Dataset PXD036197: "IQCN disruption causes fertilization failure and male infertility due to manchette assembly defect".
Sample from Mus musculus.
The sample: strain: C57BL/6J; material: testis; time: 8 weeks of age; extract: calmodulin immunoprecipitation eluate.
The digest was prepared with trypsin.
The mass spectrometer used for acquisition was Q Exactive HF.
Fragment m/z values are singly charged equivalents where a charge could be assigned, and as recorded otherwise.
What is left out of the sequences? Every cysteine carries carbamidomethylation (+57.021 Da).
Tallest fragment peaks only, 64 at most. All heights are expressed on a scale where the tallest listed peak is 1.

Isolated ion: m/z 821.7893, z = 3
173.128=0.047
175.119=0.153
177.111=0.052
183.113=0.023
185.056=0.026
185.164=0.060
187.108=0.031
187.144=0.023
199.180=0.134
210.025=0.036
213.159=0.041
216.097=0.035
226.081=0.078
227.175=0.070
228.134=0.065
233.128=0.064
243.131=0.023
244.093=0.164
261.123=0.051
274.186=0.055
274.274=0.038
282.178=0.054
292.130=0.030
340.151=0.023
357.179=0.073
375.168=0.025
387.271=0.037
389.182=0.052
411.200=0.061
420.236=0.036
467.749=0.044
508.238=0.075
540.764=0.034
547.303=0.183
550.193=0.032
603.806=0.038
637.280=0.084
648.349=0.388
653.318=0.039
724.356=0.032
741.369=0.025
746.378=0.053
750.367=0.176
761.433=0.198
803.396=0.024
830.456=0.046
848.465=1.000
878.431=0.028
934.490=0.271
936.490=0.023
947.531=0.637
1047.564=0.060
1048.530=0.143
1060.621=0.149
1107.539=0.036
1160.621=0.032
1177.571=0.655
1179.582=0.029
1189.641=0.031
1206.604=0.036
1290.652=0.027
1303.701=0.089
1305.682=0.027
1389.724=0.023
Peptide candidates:
  LLPPPSEELALNELVSLTCLVR 0.95
Mods: only the fixed ones
Chemical formula: C110H187N27O34S
Calculated monoisotopic mass: 2462.3454 Da
Error: +0.3 ppm
Explained intensity: 61%
Observed mass: 2462.346 Da
Termini: one end was not made by the enzyme
Order not fixed by the main ion series: P3-A10, N12-E13
Explained peaks:
  175.119 y(1)
  185.164 int LV-CO
  187.108 int VS
  199.180 a(2)
  213.159 int LV
  216.097 int NE-CO
  226.081 int NE-H2O
  227.175 b(2)
  228.134 int LN
  243.131 int EL
  244.093 int NE
  274.186 y(2)
  357.179 int LNE
  375.168 int LTC
  387.271 y(3)
  508.238 int PPPSE
  547.303 y(4)
  637.280 int PPPSEE
  648.349 y(5)
  761.433 y(6)
  830.456 y(7)-H2O
  848.465 y(7)
  947.531 y(8)
  1047.564 b(10)
  1060.621 y(9)
  1303.701 y(11)